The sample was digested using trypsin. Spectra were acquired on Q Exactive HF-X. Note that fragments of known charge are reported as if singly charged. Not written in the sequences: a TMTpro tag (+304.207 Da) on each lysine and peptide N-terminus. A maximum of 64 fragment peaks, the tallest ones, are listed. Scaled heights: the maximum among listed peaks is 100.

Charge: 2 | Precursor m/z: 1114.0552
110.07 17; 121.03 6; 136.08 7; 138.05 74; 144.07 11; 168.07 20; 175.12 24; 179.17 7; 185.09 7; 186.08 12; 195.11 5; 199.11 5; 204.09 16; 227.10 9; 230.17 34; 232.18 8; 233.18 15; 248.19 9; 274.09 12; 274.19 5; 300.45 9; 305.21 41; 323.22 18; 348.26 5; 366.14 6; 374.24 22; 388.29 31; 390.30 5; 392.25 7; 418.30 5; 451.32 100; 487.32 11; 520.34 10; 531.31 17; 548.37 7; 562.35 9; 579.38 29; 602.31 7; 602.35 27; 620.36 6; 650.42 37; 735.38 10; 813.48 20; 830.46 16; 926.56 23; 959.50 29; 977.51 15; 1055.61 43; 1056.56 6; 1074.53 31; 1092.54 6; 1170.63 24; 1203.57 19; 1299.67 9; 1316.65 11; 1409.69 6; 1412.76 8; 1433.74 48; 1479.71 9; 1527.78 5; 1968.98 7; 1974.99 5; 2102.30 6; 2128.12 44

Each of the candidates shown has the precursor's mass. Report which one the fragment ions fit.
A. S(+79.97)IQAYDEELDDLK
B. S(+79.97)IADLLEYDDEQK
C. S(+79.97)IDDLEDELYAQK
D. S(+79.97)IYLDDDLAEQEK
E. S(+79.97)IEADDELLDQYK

Select C (S(+79.97)IDDLEDELYAQK). Matched b and y fragment ions: 1 for A, 2 for B, 10 for C, 1 for D and 1 for E.

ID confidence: 99%
What each peak is: {"y1": 451.32, "y2": 579.38, "y3": 650.42, "y4": 813.48, "y5": 926.56, "y6": 1055.61, "y7": 1170.63, "y8": 1299.67, "y9": 1412.76, "y10": 1527.78, "y2-NH3": 562.35, "b2-H3PO4": 487.32, "b3-H3PO4": 602.35, "b5-H3PO4": 830.46, "b6-H3PO4": 959.50, "b7-H3PO4": 1074.53, "b8-H3PO4": 1203.57, "b9-H3PO4": 1316.65, "b10-H3PO4": 1479.71, "imm(Y)": 136.08, "tag ion": 305.21}